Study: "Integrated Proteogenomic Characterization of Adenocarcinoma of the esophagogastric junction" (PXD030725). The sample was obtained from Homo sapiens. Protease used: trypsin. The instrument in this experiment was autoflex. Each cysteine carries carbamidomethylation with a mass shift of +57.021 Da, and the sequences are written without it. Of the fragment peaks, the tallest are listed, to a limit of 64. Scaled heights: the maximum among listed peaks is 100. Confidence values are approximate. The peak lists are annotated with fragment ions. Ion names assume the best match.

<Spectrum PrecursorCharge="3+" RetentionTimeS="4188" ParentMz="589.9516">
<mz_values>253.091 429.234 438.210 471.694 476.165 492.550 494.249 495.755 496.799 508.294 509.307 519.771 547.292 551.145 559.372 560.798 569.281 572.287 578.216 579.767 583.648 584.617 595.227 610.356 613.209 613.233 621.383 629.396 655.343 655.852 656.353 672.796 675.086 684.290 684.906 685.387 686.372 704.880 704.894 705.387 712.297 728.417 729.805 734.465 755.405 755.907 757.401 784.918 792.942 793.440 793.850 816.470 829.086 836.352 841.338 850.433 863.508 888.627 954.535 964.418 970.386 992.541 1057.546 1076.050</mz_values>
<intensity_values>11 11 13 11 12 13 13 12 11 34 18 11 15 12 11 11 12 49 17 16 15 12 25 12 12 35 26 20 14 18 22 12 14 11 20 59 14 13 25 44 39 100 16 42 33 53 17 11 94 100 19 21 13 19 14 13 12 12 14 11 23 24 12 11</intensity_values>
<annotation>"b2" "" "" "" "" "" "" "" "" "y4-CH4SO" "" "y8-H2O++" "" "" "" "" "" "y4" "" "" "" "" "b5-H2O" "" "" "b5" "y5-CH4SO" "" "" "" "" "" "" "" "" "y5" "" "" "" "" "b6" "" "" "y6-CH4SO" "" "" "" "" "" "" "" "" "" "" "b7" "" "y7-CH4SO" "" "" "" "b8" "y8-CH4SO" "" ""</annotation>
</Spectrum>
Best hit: HDSSWVEELLM[+15.9949]LHR 0.99
Mods: oxidation on M11; Molecular formula: C77H118N22O24S; Calculated mass: 1766.8410 Da; Intensity explained: 28%; Backbone bonds with an ion: 7 of 13; From protein: Ectonucleotide pyrophosphatase/phosphodiesterase family member 1 (ENPP1, P22413); Taxon: Homo sapiens; Observed mass: 1766.833 Da